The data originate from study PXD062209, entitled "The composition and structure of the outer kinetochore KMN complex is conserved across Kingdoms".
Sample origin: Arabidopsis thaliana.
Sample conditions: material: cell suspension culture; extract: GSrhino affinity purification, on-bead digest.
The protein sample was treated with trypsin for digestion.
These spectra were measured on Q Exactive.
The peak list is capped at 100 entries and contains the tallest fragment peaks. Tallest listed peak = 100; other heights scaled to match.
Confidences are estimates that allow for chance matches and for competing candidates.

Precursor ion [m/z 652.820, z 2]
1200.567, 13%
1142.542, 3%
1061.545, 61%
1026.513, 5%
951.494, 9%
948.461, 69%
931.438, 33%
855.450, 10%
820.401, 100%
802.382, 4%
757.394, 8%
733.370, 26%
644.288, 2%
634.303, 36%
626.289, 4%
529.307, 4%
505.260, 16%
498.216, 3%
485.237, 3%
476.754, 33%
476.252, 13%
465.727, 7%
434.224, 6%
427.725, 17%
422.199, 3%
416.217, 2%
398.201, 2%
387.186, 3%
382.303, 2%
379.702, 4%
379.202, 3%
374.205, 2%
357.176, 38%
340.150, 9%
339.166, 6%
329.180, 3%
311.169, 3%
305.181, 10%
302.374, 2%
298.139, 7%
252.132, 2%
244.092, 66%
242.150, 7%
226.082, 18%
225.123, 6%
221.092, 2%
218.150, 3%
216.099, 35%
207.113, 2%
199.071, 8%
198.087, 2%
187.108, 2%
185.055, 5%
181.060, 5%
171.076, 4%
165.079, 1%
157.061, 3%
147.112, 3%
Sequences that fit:
* NELQSVEAESAK, almost certain, 99%
Modifications: none
Theoretical neutral mass: 1303.6256 Da
Intensity explained: 74%
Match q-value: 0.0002
Residues whose order the peaks leave open: N1-E2
Peaks accounted for:
y1: 147.112
internal SV: 187.108
a2: 216.099
y2: 218.150
b2-H2O: 226.082
internal LQ: 242.150
b2: 244.092
y3: 305.181
a3: 329.180
b3-H2O: 339.166
b3-NH3: 340.150
b3: 357.176
internal SVEA: 387.186
y4-H2O: 416.217
y4: 434.224
y9-H2O++: 465.727
b4: 485.237
y5: 505.260
y6: 634.303
y7: 733.370
y8: 820.401
y9-NH3: 931.438
y9: 948.461
y10: 1061.545